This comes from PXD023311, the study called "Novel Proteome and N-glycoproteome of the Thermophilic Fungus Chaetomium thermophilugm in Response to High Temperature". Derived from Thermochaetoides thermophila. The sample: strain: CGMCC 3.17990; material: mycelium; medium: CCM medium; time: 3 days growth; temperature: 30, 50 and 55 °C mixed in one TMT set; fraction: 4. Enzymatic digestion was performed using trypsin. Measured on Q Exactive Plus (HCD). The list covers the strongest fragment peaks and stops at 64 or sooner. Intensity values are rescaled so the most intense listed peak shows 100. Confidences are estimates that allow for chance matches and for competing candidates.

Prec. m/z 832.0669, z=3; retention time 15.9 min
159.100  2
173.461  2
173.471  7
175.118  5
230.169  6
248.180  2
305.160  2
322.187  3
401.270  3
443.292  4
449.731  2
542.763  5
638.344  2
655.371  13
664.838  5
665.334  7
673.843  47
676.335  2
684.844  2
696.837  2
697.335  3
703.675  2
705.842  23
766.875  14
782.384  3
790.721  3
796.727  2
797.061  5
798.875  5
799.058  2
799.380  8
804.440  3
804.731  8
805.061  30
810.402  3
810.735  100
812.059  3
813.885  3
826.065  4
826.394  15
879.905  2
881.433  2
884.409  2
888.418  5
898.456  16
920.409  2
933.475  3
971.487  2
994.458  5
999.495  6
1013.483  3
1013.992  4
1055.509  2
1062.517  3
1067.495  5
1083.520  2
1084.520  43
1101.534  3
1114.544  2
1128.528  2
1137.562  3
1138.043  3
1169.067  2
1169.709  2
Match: [+229.1629]-GRPDQDADQREESALQM[+15.9949]FR (99%)
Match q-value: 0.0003
Taxon: Chaetomium thermophilum
Marked peaks: 175.118: y1 | 322.187: y2 | 705.842: y11++ | 798.875: y13++ | 920.409: y15++ | 443.292: b2 | 655.371: b4 | 898.456: b6 | 449.731: b6++ | 1084.520: b8 | 542.763: b8++ | 684.844: b10++ | 813.885: b12++ | 1013.483: b16++ | 305.160: y2-NH3 | 804.440: y7-CH4SO | 933.475: y8-CH4SO | 1062.517: y9-CH4SO | 673.843: y11-CH4SO++ | 696.837: y11-H2O++ | 697.335: y11-NH3++ | 766.875: y13-CH4SO++ | 888.418: y15-CH4SO++ | 638.344: b4-NH3 | 881.433: b6-NH3 | 1067.495: b8-NH3 | 676.335: b10-NH3++ | 884.409: b14-NH3++ | 810.735: prec-CH4SO+++ | 826.065: prec-H2O+++ | 826.394: prec-NH3+++ | 230.169: tag ion | 799.380: y13++ iso1 | 1013.992: b16++ iso1